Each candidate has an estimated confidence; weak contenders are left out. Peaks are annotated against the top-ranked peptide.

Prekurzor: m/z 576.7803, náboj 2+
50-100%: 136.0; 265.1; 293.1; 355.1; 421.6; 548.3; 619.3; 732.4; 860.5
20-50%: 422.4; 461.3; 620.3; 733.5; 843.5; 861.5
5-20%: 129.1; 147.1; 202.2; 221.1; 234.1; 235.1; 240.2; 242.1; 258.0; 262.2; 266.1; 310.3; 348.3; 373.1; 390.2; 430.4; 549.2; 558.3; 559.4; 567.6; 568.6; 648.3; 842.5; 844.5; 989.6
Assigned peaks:
y1: 147.1
y2: 262.2
y3: 390.2
y4: 461.3
y5: 548.3
y6: 619.3
y6++: 310.3
y7: 732.4
y8: 860.5
y9: 989.6
b2: 293.1
y1-H2O: 129.1
y3-NH3: 373.1
y8-H2O: 842.5
y8-NH3: 843.5
a2: 265.1
y5 isotope: 549.2
y6 isotope: 620.3
y7 isotope: 733.5
y8-NH3 isotope: 844.5
y8 isotope: 861.5
Peptide candidates:
#1 YEQLASAQDK, firm
Elemental formula: C49H77N13O19; Calculated mass: 1151.5459 Da; Precursor mass error: +0.2 ppm; Share of listed intensity explained: 62%; Measured neutral mass: 1151.546 Da

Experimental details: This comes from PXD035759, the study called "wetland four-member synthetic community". A four-species synthetic wetland community (cellulolytic fermenter, sulfate reducer, hydrogenotrophic and acetoclastic methanogens) was grown on cellulose for 7 days, with or without daily sulfate addition, to study cross-feeding and the response to sulfate intrusion. The sample: organism: Ruminiclostridium cellulolyticum + Desulfovibrio vulgaris + Methanospirillum hungatei + Methanosaeta concilii; strain: H10 + Hildenborough + JF-1 + GP6; material: cells (quad-culture cell pellet); medium: modified VM medium with 10 g/L cellulose. The peptides result from digestion with trypsin. Note that the data were acquired on LTQ Orbitrap Elite with HCD fragmentation. Expect fragment mass errors of up to 0.5 m/z.